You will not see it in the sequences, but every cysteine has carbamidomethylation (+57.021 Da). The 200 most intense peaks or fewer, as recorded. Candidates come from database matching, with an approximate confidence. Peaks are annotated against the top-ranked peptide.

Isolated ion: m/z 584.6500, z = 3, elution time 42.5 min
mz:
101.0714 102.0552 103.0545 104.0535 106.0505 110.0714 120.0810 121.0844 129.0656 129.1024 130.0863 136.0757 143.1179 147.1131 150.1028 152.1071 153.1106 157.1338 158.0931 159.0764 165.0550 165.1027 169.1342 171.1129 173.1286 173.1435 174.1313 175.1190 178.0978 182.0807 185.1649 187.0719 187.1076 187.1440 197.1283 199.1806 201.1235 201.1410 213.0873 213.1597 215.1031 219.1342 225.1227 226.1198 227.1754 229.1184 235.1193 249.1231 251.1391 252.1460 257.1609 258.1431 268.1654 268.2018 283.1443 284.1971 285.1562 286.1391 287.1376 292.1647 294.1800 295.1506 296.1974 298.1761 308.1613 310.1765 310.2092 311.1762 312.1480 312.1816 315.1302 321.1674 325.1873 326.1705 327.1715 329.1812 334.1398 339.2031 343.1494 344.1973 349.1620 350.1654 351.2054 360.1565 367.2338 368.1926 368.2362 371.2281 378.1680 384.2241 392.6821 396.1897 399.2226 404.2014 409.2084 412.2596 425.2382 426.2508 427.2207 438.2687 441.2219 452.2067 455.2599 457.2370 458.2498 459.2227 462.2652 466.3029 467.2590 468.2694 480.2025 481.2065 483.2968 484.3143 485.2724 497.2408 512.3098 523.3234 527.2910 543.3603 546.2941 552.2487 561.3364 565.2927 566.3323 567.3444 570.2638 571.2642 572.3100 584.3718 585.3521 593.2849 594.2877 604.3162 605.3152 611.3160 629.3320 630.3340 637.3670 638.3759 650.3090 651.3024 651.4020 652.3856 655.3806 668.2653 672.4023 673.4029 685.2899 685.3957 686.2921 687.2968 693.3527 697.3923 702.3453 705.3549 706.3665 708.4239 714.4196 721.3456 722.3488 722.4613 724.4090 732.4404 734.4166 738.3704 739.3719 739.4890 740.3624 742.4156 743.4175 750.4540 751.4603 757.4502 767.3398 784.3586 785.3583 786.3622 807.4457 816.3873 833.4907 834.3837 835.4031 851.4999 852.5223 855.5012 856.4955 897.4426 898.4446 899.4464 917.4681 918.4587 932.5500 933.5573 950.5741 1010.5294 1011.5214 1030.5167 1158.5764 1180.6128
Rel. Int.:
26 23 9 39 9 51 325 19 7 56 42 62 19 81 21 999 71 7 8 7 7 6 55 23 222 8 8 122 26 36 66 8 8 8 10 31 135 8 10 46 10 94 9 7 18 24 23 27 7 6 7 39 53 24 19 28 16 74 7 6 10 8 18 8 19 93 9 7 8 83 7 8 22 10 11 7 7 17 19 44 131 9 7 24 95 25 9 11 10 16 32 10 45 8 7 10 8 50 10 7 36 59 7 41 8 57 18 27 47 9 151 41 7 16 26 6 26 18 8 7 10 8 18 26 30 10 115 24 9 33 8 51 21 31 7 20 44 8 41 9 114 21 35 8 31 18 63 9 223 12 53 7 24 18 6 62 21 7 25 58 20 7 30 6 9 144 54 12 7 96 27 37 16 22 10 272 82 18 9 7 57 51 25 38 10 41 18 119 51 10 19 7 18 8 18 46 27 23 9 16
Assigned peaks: {"175.1190": "y(1) +R", "312.1816": "y(2) +H", "441.2219": "y(3) +E", "570.2638": "y(4) +E", "685.2899": "y(5) +D", "343.1494": "y(5)²⁺", "784.3586": "y(6) +V", "392.6821": "y(6)²⁺", "897.4426": "y(7) +I", "1010.5294": "y(8) +L", "344.1973": "b(2) +FK[Crotonyl]", "459.2227": "b(3) +D", "572.3100": "b(4) +L", "629.3320": "b(5) +G", "742.4156": "b(6) +L", "855.5012": "b(7) +L", "158.0931": "y(1)-NH3", "295.1506": "y(2)-NH3", "552.2487": "y(4)-H2O", "668.2653": "y(5)-NH3", "334.1398": "y(5)-H2O²⁺", "767.3398": "y(6)-NH3", "327.1715": "b(2)-NH3", "611.3160": "b(5)-H2O", "724.4090": "b(6)-H2O", "950.5741": "b(8)-H2O", "714.4196": "a(6)", "284.1971": "internal LGL", "286.1391": "internal DLG", "399.2226": "internal DLGL", "425.2382": "internal K[Crotonyl]DL", "102.0552": "E immonium", "110.0714": "H immonium", "120.0810": "F immonium", "121.0844": "F immonium 13C", "571.2642": "y(4) 13C", "630.3340": "b(5) 13C", "686.2921": "y(5) 13C", "687.2968": "y(5) 13C2", "743.4175": "b(6) 13C", "785.3583": "y(6) 13C", "786.3622": "y(6) 13C2", "898.4446": "y(7) 13C", "899.4464": "y(7) 13C2"}
Assignment: FK[Crotonyl]DLGLLIVDEEHR (prob. 0.99)
Precursor error: +1.6 ppm
Share of listed intensity explained: 31%
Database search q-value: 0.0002
Protein's organism: Escherichia coli
Residues the ladder does not order: F1-K2

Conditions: The sample under study is from Escherichia coli. The sample: material: whole-cell protein; genotype: wild type; extract: crotonyl-lysine peptide enrichment. Digest: trypsin. For these measurements the instrument was Q Exactive and fragmentation was done by HCD.